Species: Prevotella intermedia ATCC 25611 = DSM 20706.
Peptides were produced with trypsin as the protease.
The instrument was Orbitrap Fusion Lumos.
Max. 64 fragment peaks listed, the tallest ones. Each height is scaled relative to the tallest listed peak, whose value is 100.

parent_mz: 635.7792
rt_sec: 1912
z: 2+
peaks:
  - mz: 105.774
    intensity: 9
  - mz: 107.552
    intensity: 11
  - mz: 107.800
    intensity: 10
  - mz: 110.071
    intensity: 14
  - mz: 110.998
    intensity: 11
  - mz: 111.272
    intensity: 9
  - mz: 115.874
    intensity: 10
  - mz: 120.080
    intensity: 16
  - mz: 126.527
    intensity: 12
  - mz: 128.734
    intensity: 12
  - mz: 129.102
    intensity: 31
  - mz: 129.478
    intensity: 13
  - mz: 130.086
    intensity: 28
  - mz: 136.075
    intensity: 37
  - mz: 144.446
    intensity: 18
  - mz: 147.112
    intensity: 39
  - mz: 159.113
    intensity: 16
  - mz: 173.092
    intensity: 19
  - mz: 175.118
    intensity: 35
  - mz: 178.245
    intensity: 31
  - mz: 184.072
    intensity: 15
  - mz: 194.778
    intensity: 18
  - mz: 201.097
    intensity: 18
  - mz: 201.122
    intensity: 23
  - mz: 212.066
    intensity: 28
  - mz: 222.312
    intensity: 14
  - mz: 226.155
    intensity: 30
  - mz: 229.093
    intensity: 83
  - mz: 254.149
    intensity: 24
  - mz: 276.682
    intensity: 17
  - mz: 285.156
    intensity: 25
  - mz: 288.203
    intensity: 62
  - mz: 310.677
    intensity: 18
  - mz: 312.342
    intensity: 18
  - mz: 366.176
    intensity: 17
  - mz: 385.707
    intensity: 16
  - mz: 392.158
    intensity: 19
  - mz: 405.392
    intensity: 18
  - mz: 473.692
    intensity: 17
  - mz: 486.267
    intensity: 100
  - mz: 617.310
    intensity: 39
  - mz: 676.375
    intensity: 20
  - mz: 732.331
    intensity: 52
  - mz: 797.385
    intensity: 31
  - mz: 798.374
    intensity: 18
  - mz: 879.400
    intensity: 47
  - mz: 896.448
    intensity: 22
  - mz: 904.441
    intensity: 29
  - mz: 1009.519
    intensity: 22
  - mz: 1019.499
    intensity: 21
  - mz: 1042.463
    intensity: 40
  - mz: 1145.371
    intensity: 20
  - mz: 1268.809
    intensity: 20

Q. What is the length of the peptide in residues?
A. 10 residues.

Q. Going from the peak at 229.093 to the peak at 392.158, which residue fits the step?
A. Peak-to-peak difference 163.065; matches tyrosine (Y), residue mass 163.063.

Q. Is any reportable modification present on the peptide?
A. No, there is none to report.

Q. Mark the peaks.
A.
147.112  y1 +K
486.267  y4 +PNQ
617.310  y5 +M
732.331  y6 +D
879.400  y7 +F
1042.463  y8 +Y
229.093  b2 +NN
392.158  b3 +Y
129.102  y1-H2O
130.086  y1-NH3
212.066  b2-NH3
201.097  a2
120.080  immonium F
136.075  immonium Y

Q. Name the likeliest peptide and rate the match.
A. NNYFDMPNQK
Certainty: 0.99

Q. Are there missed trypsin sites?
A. None.

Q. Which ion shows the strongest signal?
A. The peak at m/z 486.267 comes from y4, that is, the last 4 residues (PNQK), charge 1+.